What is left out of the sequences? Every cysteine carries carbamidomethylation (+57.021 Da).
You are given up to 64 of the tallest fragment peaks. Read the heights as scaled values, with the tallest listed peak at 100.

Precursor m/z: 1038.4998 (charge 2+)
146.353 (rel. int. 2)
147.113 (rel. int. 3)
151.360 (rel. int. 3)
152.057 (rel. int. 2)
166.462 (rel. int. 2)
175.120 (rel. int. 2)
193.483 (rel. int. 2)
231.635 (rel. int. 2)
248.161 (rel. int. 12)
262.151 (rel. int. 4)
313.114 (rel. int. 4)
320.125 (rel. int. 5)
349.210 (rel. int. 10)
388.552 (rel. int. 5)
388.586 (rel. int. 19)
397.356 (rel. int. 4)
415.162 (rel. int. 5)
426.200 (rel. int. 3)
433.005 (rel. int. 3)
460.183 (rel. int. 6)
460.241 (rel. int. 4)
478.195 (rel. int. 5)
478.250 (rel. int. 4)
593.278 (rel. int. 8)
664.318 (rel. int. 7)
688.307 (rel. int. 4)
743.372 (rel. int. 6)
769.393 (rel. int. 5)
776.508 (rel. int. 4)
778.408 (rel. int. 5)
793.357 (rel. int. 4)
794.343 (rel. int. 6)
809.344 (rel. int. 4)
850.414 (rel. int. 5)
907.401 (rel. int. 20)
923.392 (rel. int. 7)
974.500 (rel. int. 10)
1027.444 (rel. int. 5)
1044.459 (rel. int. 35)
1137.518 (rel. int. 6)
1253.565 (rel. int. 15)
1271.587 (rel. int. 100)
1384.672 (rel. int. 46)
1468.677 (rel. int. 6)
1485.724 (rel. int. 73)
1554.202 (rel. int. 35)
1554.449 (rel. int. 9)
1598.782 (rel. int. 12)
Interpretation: FGDGTLTLGGLHNEADETTK (99%)
Modifications: none | Calculated monoisotopic mass: 2074.9807 Da | Precursor mass error: +2.1 ppm | Matched intensity: 65% | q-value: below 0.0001 | Neutral mass: 2074.985 Da | Order taken from the database: F1-D3, G4-T5, G9-L11
Interpreted peaks: 147.113 y1, 248.161 y2, 320.125 b3, 349.210 y3, 460.183 b5-H2O, 460.241 y4-H2O, 478.195 b5, 478.250 y4, 593.278 y5, 664.318 y6, 793.357 y7, 907.401 y8, 1044.459 y9, 1253.565 y12-H2O, 1271.587 y12, 1384.672 y13, 1485.724 y14

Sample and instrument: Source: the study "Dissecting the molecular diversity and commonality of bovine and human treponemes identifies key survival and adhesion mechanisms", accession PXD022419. The sample: organism: Treponema phagedenis; material: cell pellet. The proteins underwent trypsin digestion. The peptides were measured on Q Exactive.